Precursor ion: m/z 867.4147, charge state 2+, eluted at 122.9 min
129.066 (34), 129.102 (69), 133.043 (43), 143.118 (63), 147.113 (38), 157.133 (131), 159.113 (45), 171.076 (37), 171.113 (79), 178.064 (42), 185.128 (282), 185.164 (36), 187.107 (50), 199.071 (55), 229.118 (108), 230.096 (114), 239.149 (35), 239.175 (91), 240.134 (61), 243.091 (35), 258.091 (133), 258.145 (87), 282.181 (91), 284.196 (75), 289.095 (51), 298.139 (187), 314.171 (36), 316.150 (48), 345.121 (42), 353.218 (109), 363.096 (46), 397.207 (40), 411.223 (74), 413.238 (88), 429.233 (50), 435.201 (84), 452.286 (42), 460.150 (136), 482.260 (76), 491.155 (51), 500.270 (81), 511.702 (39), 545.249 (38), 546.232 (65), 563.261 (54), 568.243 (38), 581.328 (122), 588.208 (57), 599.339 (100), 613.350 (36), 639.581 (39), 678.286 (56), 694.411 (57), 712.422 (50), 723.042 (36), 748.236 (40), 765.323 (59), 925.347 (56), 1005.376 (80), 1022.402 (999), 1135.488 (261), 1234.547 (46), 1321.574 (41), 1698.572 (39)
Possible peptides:
1. LAVESVLPC(+57.02)SDQC(+57.02)QK	confident
PTMs: carbamidomethylation on C9 and carbamidomethylation on C13
Backbone bonds with an ion: 12 of 14
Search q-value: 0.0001
Fragment ions:
1022.40,y8
185.13,b2
1135.49,y9
298.14,internal-VES-H2O
460.15,internal-PC(+57.02)SD
258.09,internal-PC(+57.02)
157.13,a2
581.33,b6-H2O
230.10,internal-PC(+57.02)-CO
229.12,internal-VE
599.34,b6
413.24,b4
258.15,y2-NH3
435.20,y3
500.27,b5
1005.38,y8-NH3
171.11,internal-AV
482.26,b5-H2O
284.20,b3
129.10,y1-H2O
546.23,y4-NH3
143.12,internal-AV-CO
765.32,y6
588.21,internal-PC(+57.02)SDQ
694.41,b7-H2O
925.35,y7
678.29,y5
563.26,y4
289.10,internal-QC(+57.02)
491.16,internal-C(+57.02)SDQ
712.42,b7
187.11,internal-SV
429.23,internal-ESVL
316.15,internal-VES
363.10,internal-C(+57.02)SD
1234.55,y10
159.11,internal-SV-CO
133.04,imm. C(cam)
345.12,internal-PC(+57.02)S
1321.57,y11
748.24,internal-PC(+57.02)SDQC(+57.02)
511.70,y8 2+
147.11,y1
545.25,y4-H2O
568.24,y9 2+

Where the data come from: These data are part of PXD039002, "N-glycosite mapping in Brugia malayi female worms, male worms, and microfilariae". In terms of species, the sample is from Brugia malayi. Sample details: material: whole worms; time: adult male; treatment: PNGase F deglycosylation in 18O water; extract: total tryptic peptides (no enrichment). Proteins were subjected to digestion with trypsin. Measurements were performed with Q Exactive as the instrument.